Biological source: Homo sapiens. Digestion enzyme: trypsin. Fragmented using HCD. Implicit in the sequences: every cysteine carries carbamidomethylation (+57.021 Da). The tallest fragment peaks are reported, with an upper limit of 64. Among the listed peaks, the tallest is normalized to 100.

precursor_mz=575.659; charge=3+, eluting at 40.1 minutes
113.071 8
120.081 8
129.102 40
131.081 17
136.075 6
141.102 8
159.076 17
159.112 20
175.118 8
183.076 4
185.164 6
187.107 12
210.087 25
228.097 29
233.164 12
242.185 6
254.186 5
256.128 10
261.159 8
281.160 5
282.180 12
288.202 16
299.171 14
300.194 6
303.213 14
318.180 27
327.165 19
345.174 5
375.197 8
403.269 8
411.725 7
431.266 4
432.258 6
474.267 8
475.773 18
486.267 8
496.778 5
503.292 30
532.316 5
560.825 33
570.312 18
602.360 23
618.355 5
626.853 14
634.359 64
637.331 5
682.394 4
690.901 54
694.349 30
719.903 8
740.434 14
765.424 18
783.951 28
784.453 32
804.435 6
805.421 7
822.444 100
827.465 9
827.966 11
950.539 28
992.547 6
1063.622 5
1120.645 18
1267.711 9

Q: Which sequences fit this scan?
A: ASSVIFGLKGYVAERK (prob. 99%)

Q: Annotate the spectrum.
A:
- y2, 303.213
- y3, 432.258
- y4, 503.292
- y5, 602.360
- y6, 765.424
- y7, 822.444
- y7(2+), 411.725
- y8, 950.539
- y8(2+), 475.773
- y9, 1063.622
- y9(2+), 532.316
- y10, 1120.645
- y10(2+), 560.825
- y11, 1267.711
- y11(2+), 634.359
- y12(2+), 690.901
- y13(2+), 740.434
- y14(2+), 783.951
- y15(2+), 827.465
- b2, 159.076
- b4, 345.174
- y1-H2O, 129.102
- y4-NH3, 486.267
- y7-H2O, 804.435
- y7-NH3, 805.421
- y12-NH3(2+), 682.394
- b3-H2O, 228.097
- b4-H2O, 327.165
- a2, 131.081
- internal-SV-CO, 159.112
- internal-SV, 187.107
- internal-IF-CO, 233.164
- internal-LK, 242.185
- internal-IF, 261.159
- internal-IFG, 318.180
- internal-IFGL, 431.266
- immonium F, 120.081
- immonium Y, 136.075
- y14(2+)+i, 784.453
- y15(2+)+i, 827.966